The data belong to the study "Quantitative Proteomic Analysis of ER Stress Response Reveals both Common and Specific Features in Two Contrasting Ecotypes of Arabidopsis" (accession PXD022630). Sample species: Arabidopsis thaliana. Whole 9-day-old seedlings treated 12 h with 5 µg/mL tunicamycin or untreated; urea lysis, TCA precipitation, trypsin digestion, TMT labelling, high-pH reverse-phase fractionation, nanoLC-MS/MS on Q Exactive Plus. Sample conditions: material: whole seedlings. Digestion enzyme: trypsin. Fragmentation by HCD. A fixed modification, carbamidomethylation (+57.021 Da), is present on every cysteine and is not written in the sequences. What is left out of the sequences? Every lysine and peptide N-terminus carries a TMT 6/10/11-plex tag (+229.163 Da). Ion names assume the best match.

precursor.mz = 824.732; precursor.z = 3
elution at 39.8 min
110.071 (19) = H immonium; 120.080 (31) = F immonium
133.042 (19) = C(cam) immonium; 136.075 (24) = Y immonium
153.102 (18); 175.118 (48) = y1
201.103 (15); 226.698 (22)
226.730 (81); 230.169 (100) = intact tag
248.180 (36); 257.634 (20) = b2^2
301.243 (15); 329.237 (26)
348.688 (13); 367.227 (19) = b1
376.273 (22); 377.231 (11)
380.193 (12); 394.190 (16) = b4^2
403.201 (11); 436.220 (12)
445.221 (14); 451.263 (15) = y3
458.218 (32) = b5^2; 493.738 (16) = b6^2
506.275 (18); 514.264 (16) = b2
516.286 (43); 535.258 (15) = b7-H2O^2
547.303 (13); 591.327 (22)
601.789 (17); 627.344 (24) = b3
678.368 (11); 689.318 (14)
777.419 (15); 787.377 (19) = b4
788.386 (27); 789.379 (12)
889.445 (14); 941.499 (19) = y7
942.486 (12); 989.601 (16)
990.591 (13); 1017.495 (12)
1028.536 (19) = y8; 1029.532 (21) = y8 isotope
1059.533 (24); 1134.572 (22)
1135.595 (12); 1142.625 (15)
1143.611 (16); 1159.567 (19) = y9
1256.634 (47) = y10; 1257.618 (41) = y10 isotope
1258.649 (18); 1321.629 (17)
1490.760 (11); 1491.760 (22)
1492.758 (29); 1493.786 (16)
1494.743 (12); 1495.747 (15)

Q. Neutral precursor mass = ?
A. It is 2471.174 Da, since (m/z − 1.00728) × 3 gives that value.

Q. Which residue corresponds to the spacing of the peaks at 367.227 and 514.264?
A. The difference is 147.037, which corresponds to methionine (M) with oxidation, residue mass 147.035.

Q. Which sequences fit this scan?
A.
  HM(ox)LCQATEPMSTFLEYIR (high)

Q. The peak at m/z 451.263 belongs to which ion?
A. m/z 451.263 is identified as y3, representing the last 3 residues (YIR), charge 1+.

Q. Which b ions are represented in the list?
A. b1, b2, b3, b4, b5 and b6.

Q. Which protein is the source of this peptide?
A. V-type proton ATPase subunit d1 (VHA-d1, Q9LJI5), residues 84 to 101 (other genes whose proteins hold it: 4).

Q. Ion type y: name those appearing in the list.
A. y1, y3, y7, y8, y9 and y10.